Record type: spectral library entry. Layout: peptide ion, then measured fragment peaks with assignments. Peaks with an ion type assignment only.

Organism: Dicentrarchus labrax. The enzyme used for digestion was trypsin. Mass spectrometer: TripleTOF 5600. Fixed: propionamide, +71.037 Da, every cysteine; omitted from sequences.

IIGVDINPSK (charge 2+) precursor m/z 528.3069
129.102:6 = y1-H2O
147.115:3 = y1
199.179:23 = a2
227.175:20 = b2
284.199:7 = b3
331.199:11 = y3
428.220:4 = y4-NH3
445.242:8 = y4
673.344:17 = y6
772.430:6 = y7
829.439:100 = y8
942.527:7 = y9
Match probability: 99%

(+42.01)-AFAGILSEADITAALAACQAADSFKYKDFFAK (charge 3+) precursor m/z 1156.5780
120.081:9 = imm(F)
261.125:23 = b2
276.133:7 = internal FAG
332.158:43 = b3
389.182:100 = b4
474.272:5 = a5
502.267:58 = b5
512.291:8 = y4
615.351:26 = b6
627.320:5 = y5
684.372:5 = b7-H2O
702.373:6 = b7
813.413:6 = b8-H2O
902.470:4 = b9
1046.572:8 = y8
1169.574:13 = y21^2
1280.678:13 = y10
1283.633:11 = y23^2
1418.179:5 = y26-H2O^2
1466.745:7 = y12
2166.039:4 = y19
2451.227:5 = y22
2637.309:10 = y24
2766.356:12 = y25
2853.368:41 = y26
2966.479:34 = y27
Match probability: 99%